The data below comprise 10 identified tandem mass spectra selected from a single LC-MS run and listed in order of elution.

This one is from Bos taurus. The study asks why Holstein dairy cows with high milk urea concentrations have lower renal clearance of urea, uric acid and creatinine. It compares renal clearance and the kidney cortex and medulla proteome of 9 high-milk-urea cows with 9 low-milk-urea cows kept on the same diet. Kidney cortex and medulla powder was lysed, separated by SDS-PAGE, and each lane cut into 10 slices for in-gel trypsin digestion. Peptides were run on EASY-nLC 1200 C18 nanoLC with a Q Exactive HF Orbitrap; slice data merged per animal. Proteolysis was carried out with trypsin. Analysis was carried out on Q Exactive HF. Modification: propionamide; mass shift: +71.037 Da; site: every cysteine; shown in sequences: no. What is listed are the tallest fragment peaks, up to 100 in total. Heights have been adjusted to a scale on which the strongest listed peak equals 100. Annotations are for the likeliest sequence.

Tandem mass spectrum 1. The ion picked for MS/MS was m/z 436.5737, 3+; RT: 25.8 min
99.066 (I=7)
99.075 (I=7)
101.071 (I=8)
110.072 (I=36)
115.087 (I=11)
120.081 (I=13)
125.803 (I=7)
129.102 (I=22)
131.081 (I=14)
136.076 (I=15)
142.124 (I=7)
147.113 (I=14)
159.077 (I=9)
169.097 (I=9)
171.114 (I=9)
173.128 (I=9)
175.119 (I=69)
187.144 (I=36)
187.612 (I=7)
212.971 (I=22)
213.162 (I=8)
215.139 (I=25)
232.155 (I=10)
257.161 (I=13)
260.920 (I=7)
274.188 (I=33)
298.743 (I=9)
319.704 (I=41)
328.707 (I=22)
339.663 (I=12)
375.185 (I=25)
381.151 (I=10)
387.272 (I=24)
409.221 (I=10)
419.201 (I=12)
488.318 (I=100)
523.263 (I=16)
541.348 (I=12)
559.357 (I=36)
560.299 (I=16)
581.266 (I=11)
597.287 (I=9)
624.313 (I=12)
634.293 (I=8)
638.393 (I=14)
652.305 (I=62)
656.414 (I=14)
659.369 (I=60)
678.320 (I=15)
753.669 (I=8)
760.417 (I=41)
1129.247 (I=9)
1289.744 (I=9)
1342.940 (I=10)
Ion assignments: y1 +R 175.12; y2 +V 274.19; y3 +I 387.27; y4 +T 488.32; y5 +A 559.36; y6 +P 656.41; y6(2+) 328.71; b2 +AS 159.08; b4 +LH 409.22; b6 +GG 523.26; b7 +E 652.31; b8(2+) +P 375.19; y2-NH3 257.16; y5-H2O 541.35; y6-H2O 638.39; y6-H2O(2+) 319.70; b7-H2O 634.29; a2 131.08; a7 624.31; int(PA) 169.10; int(TI-CO) 187.14; int(TI) 215.14; int(HGGE) 381.15; imm. H 110.07
Plausible peptides:
1. ASLHGGEPATIVR, 99%
Organism: Bos taurus

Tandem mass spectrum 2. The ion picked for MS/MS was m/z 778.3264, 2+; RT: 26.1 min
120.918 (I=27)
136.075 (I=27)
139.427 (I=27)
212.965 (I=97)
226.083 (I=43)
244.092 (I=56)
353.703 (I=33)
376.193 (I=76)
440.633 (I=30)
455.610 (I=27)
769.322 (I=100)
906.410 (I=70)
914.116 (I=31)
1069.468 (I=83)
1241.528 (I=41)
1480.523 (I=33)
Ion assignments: y3 +SNR 376.19; y7 906.41; y8 +Y 1069.47; y10 +GD 1241.53; b2 +QD 244.09; b2-H2O 226.08; precursor-H2O(2+) 769.32; imm. Y 136.08
Plausible peptides:
1. QDAGDYQCEVSNR, 90%

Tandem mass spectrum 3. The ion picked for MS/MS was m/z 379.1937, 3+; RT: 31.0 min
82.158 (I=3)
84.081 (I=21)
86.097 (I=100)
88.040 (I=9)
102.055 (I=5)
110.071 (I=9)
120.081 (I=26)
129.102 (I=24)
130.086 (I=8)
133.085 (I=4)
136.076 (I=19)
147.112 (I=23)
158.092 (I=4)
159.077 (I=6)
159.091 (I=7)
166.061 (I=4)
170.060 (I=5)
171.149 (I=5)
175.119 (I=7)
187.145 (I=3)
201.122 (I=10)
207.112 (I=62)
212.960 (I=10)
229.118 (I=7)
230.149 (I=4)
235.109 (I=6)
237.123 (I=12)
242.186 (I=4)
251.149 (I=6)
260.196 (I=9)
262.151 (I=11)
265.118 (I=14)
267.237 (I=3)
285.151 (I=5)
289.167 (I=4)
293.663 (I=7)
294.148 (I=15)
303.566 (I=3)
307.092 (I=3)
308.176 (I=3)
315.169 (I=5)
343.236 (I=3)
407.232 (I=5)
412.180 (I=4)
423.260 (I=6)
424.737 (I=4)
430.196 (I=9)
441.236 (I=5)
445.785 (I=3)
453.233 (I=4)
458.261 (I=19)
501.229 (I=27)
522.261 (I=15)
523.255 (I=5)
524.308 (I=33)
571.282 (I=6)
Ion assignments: y1 +K 147.11; y2 +M[Oxidation] 294.15; y3 +L 407.23; y4 +D 522.26; b3 +DAK 315.17; b4 +D 430.20; b5 +A 501.23; y1-H2O 129.10; y1-NH3 130.09; y2-CH4SO 230.15; y3-CH4SO 343.24; y4-CH4SO 458.26; b4-H2O 412.18; a1 88.04; a2 159.08; imm. K-NH3 84.08; imm. L/I 86.10
Plausible peptides:
1. DAKDAIDLM[Oxidation]K, 99%
Organism: Bos taurus

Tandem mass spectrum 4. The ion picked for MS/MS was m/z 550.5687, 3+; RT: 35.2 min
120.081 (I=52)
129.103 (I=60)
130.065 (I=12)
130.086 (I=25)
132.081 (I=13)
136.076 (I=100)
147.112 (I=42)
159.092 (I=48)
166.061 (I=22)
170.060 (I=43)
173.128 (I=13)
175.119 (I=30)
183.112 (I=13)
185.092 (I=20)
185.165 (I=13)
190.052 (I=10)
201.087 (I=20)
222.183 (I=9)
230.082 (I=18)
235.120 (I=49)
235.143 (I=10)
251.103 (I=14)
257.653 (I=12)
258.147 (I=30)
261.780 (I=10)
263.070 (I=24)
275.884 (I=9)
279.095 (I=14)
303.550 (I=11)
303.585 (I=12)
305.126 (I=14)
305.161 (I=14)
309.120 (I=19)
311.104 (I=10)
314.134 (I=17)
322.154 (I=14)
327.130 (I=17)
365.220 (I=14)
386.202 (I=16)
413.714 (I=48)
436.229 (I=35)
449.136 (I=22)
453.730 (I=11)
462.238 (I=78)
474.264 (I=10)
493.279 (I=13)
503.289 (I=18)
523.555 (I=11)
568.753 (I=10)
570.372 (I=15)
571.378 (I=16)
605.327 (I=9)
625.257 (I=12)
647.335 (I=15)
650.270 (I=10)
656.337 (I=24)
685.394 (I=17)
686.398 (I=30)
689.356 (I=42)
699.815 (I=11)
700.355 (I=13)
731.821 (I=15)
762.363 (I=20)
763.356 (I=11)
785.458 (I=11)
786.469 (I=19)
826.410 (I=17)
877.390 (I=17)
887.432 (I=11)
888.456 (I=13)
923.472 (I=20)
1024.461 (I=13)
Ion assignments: y1 +K 147.11; y4 +VQE 503.29; y5 +W 689.36; y6 +H 826.41; y6(2+) 413.71; y7 +P 923.47; y7(2+) 462.24; b2 +YD 279.10; y1-H2O 129.10; y1-NH3 130.09; y2-H2O 258.15; y3-H2O 386.20; y7-NH3(2+) 453.73; a2 251.10; imm. Y 136.08; imm. W 159.09
Plausible peptides:
1. YDM[Oxidation]DADPHWVQEK, 99%
Organism: Bos taurus

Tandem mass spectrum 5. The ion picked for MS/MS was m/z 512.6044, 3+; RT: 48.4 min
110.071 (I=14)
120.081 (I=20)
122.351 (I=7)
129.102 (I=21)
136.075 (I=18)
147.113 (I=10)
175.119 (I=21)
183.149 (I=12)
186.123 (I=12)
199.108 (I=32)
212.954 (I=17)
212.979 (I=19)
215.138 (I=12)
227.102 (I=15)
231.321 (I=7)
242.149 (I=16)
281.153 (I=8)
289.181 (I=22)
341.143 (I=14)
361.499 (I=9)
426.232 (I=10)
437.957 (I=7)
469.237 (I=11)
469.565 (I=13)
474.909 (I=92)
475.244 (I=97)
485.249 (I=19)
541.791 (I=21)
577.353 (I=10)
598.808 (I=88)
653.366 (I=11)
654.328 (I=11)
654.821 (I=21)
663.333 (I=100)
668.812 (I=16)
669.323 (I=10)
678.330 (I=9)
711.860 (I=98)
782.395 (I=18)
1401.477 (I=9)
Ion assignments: y1 +R 175.12; y4 +RVF 577.35; y4(2+) 289.18; y7(2+) +YND 485.25; y8(2+) +L 541.79; y9(2+) +N 598.81; y10(2+) +E 663.33; y11(2+) +P 711.86; y11(3+) 474.91; y10-H2O(2+) 654.33; y10-NH3(2+) 654.82; a2 183.15; int(PE-CO) 199.11; int(PE) 227.10; int(PEN) 341.14; imm. F 120.08; imm. Y 136.08; y11(3+) 13C 475.24
Plausible peptides:
1. LPENLYNDRVFR, 99%
Organism: Bos taurus

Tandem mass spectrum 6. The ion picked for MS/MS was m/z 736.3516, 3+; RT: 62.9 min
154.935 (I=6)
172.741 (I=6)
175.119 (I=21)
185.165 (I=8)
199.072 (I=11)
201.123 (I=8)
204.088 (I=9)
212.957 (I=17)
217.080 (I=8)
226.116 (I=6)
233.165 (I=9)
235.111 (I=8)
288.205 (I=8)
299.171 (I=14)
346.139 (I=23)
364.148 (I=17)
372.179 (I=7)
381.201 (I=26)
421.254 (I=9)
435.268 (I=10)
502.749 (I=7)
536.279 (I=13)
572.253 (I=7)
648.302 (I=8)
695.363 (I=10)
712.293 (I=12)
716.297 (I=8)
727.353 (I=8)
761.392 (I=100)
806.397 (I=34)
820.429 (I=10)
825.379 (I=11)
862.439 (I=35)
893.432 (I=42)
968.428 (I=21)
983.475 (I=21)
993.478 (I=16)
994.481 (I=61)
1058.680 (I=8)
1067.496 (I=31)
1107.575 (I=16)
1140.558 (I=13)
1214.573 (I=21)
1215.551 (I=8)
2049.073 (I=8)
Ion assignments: y1 +R 175.12; y3 +FV 421.25; y4 +D 536.28; y6 +PQ 761.39; y6(2+) 381.20; y7 +T 862.44; y8 +M 993.48; y9 +F 1140.56; b9 968.43; b10 +V 1067.50; b11 +F 1214.57; a2 185.17; int(IS) 201.12
Plausible peptides:
1. VISEHGESEVFMTPQDFVR, 90%
Organism: Bos taurus
Another precursor seems to contribute: ESFLTSPEELYR [z=2] - b2 217.08; b3 364.15; y6 806.40; y7 893.43; y8 994.48

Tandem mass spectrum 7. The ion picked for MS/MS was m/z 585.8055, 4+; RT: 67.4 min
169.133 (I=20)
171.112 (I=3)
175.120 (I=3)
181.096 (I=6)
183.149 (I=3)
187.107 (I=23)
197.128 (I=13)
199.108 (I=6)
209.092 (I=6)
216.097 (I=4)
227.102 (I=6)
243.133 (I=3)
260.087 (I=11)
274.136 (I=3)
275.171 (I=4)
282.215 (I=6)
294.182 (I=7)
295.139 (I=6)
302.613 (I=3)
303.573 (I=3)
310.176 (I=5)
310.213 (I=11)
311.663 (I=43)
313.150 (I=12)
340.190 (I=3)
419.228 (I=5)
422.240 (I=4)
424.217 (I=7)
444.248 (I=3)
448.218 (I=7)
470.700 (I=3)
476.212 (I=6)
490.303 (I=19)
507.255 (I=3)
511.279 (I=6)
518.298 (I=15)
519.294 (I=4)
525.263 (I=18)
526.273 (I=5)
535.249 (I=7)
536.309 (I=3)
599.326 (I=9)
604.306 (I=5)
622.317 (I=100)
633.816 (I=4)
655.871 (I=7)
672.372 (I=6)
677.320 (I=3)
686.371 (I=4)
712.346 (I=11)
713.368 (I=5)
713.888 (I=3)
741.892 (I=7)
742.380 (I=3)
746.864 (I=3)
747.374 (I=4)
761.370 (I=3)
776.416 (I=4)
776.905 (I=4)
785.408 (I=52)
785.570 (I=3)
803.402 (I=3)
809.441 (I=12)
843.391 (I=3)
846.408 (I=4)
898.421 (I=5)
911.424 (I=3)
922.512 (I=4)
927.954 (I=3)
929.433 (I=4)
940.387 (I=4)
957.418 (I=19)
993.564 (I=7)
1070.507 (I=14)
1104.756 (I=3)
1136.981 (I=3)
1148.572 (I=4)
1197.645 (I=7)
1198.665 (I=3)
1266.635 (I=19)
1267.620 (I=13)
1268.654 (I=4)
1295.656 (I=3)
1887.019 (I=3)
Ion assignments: y2 +YK 310.18; y3 +N 424.22; y4 +T 525.26; y5 +P 622.32; y5(2+) 311.66; y13(2+) 747.37; y15(2+) +PT 846.41; b2 +EP 227.10; b3 +I 340.19; b5 +PV 536.31; b15(2+) 803.40; y4-H2O 507.26; y5-H2O 604.31; b2-H2O 209.09; b4-H2O 419.23; b5-H2O 518.30; a2 199.11; int(PTN-H2O) 295.14; int(IPV) 310.21; int(PTN) 313.15; int(PTNY) 476.21
Plausible peptides:
1. EPIPVLPTVHYNMGGIPTNYK, 99%
Organism: Bos taurus
Another precursor seems to contribute: SVSGDLGFAIHHIFQK [z=3] - b2 187.11; y2 275.17; y3 422.24; y6 809.44; y8 993.56; y10 1197.65

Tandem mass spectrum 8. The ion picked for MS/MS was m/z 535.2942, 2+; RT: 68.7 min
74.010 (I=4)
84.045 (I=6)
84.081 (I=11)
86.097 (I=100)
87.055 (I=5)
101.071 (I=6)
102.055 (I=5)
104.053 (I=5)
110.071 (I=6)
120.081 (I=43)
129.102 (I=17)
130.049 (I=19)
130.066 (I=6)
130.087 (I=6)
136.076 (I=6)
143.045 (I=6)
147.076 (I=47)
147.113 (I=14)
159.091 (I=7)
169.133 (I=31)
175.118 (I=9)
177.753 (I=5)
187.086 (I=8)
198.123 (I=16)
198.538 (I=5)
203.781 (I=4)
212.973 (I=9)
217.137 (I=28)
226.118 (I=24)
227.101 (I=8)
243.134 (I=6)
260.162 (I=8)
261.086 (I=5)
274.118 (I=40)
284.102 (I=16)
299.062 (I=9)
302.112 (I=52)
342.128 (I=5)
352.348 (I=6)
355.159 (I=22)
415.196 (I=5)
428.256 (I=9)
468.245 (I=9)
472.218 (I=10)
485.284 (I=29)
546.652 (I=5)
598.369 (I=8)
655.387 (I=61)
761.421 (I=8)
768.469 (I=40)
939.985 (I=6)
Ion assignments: y1 +R 175.12; y4 +GPV 428.26; y5 +G 485.28; y6 +L 598.37; y7 +G 655.39; y8 +L 768.47; b2 +DW 302.11; b3 +L 415.20; b4 +G 472.22; b2-H2O 284.10; a2 274.12; imm. L/I 86.10; imm. W 159.09
Plausible peptides:
1. DWLGLGGPVR, 99%
Organism: Bos taurus

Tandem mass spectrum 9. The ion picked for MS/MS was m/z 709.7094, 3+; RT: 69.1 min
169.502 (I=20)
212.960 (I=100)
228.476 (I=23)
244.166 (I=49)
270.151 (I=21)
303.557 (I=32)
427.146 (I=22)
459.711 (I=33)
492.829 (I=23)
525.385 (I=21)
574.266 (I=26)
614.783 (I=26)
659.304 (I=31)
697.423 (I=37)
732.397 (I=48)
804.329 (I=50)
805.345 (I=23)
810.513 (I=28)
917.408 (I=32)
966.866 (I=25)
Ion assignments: y2 +PK 244.17; y7 697.42; y8 +L 810.51; b7 804.33; b8 +I 917.41; b12(2+) 659.30; b11-H2O(2+) 614.78
Plausible peptides:
1. RGTDECAIESIALAATPIPK, 90%

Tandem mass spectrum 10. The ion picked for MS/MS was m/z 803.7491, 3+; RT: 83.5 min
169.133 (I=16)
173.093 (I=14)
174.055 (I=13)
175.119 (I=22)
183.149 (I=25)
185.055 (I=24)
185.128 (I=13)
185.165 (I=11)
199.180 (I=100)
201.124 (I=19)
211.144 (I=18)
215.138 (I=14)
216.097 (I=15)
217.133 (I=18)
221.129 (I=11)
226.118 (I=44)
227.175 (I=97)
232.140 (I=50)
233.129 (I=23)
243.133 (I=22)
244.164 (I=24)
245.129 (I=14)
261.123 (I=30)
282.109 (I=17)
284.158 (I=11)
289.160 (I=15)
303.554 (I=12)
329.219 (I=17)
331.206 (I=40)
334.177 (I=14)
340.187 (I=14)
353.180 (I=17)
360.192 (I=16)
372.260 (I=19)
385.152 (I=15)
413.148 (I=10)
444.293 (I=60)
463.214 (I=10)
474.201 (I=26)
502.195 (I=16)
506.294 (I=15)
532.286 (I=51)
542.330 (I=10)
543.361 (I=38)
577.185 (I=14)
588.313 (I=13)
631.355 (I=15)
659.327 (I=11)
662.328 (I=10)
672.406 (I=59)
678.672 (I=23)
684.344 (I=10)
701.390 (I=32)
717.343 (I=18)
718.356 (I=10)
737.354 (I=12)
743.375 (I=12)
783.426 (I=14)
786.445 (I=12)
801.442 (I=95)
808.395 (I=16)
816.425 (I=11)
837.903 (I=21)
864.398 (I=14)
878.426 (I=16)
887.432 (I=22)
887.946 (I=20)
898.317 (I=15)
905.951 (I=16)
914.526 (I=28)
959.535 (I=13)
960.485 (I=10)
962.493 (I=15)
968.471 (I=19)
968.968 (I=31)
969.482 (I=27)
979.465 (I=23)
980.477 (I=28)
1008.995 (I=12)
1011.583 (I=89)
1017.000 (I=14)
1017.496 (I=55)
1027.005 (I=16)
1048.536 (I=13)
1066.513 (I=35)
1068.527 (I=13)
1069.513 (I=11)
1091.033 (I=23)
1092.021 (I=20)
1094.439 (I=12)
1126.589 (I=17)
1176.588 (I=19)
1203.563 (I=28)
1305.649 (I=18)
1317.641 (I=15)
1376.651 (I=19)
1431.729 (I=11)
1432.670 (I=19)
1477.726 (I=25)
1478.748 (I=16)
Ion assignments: y2 +PK 244.16; y3 +K 372.26; y6 +EWV 786.45; y8 +FD 1048.54; y9 +Q 1176.59; y10 +E 1305.65; y12 +TA 1477.73; y15(2+) +GYL 905.95; y16(2+) +L 962.49; y17(2+) +E 1027.01; b2 +AT 173.09; b3-H2O 226.12
Plausible peptides:
1. ATAIELGYLTAEQFDEWVKPK, 90%
Organism: Bos taurus